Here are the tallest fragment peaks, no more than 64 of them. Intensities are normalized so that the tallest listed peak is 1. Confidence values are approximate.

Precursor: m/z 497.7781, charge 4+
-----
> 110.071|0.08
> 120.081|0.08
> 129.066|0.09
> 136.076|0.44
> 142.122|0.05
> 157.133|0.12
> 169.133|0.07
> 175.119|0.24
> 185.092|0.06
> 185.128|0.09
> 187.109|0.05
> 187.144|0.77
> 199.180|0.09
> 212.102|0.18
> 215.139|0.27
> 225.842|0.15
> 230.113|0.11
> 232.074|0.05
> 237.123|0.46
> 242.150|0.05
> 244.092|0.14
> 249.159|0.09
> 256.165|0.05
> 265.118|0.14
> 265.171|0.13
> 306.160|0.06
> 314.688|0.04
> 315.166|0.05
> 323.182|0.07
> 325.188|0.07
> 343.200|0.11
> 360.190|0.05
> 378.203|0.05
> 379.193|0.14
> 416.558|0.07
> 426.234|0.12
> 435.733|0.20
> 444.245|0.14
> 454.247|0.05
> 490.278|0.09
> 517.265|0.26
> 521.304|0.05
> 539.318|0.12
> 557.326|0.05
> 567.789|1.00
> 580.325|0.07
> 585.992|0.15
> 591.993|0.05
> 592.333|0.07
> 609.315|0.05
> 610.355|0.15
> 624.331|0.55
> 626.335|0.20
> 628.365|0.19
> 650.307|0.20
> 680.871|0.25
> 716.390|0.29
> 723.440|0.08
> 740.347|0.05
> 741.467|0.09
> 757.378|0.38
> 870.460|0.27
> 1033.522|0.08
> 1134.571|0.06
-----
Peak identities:
175.119 y1
626.335 y4
757.378 y5
379.193 y5++
870.460 y6
435.733 y6++
1033.522 y7
517.265 y7++
1134.571 y8
567.789 y8++
624.331 y9++
416.558 y9+++
680.871 y10++
454.247 y10+++
716.390 y11++
591.993 y14+++
215.139 b2
343.200 b3
444.245 b4
557.326 b5
628.365 b6
609.315 y4-NH3
740.347 y5-NH3
325.188 b3-H2O
426.234 b4-H2O
539.318 b5-H2O
610.355 b6-H2O
723.440 b7-H2O
187.144 a2
157.133 int. IA-CO
185.128 int. IA
212.102 int. QT-H2O
230.113 int. QT
237.123 int. TY-CO
242.150 int. IQ
265.118 int. TY
323.182 int. HK[Carbamidomethyl]
360.190 int. ITY-H2O
378.203 int. ITY
110.071 imm(H)
136.076 imm(Y)
Peptide matches:
1) TIQTIALITYLMEHK[Carbamidomethyl]R [low, 40%]
2) TIQTIALITYLMEH[Carbamidomethyl]KR [very low, 25%]
3) TIQTIALITYLME[Carbamidomethyl]HKR [very low, 10%]
Same sequence; the site is what is uncertain.

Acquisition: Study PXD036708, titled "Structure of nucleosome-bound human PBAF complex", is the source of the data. The biological material was derived from Homo sapiens. Sample conditions: strain: Expi293F; material: purified recombinant PBAF complex bound to acetylated nucleosome; treatment: DSS cross-linking with ADP-BeF3. The proteins had been digested by trypsin. Mass spectrometer Q Exactive, fragmentation HCD.